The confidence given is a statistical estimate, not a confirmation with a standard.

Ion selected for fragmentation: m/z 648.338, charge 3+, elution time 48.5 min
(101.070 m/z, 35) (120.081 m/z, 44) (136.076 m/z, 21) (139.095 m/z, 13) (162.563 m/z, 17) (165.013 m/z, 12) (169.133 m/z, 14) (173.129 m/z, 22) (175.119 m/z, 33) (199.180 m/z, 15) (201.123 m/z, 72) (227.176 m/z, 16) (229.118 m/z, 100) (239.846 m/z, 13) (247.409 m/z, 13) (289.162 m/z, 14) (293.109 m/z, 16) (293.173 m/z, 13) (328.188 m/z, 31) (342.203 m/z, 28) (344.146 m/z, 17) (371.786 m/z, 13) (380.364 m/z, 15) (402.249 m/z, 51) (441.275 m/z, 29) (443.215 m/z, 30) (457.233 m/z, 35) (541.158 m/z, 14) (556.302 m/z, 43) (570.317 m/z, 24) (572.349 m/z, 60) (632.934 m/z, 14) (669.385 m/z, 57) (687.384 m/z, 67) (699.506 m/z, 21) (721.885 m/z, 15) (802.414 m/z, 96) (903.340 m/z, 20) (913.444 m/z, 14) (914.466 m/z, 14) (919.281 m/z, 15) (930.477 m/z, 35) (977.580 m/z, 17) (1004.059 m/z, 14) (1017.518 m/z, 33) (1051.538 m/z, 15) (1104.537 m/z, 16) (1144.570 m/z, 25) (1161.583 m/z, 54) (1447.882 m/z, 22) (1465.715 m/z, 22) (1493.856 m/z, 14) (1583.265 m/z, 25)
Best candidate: VEVDLLIGSSQDDGLINR
Match confidence: near certain, 99%
Mods: none | Molecular formula: C82H139N23O31 | Calculated mass: 1942.0007 Da | Share of listed intensity explained: 62% | Protein match: Thyroglobulin (TG, P01266) | Position in protein: 2502-2519 | Taxon: Homo sapiens | Neutral mass: 1941.992 Da
Peak labels: 101.070 -> Imm-Q, 175.119 -> y1, 199.180 -> internal LL-CO, 201.123 -> a2, 227.176 -> internal LL, 229.118 -> b2, 289.162 -> y2, 328.188 -> b3, 342.203 -> internal DLL, 344.146 -> internal EVD, 402.249 -> y3, 441.275 -> internal VDLL, 443.215 -> b4, 457.233 -> y8-NH3 2+, 556.302 -> b5, 572.349 -> y5, 669.385 -> b6, 687.384 -> y6, 802.414 -> y7, 913.444 -> y8-NH3, 930.477 -> y8, 1017.518 -> y9, 1104.537 -> y10

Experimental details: Species sampled: Homo sapiens. MS2 fragmentation method: HCD.